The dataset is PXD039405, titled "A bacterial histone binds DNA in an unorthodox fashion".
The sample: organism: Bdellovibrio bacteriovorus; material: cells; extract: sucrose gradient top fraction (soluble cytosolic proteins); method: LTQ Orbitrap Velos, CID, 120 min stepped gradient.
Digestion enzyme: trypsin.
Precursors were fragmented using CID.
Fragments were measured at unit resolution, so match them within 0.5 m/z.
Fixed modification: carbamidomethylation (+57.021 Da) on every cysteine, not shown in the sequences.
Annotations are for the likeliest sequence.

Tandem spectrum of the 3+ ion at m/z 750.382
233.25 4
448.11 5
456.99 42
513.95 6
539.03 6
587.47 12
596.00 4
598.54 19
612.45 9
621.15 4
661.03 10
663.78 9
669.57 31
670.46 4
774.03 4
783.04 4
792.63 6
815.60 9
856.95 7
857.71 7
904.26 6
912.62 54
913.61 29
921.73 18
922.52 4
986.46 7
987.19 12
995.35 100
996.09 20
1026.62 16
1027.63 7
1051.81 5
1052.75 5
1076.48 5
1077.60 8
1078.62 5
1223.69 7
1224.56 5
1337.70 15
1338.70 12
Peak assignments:
ion	m/z
a2+	233.25
y8++	456.99
y9++	513.95
b8++	539.03
y5+	587.47
b9++	612.45
y16+++	663.78
b10++	669.57
y13++	792.63
y7+	815.60
y14++	856.95
y8+	912.62
y8+ iso1	913.61
y15++	921.73
y16++	995.35
y9+	1026.62
y9+ iso1	1027.63
y17++	1051.81
b8+	1076.48
b9+	1223.69
b9+ iso1	1224.56
b10+	1337.70
b10+ iso1	1338.70
Peptide call: FLFEESHWFNPEVVEVLK [0.99]
Modified residues: none
Calculated mass: 2248.1205 Da
Intensity explained: 77%
Protein match: Mechanosensitive ion channel protein MscS (Bd2695, Q6MJS4)
Protein's organism: Bdellovibrio bacteriovorus
Observed mass: 2248.124 Da
Order not shown by the fragments: S6-W8, E12-V13, V14-K18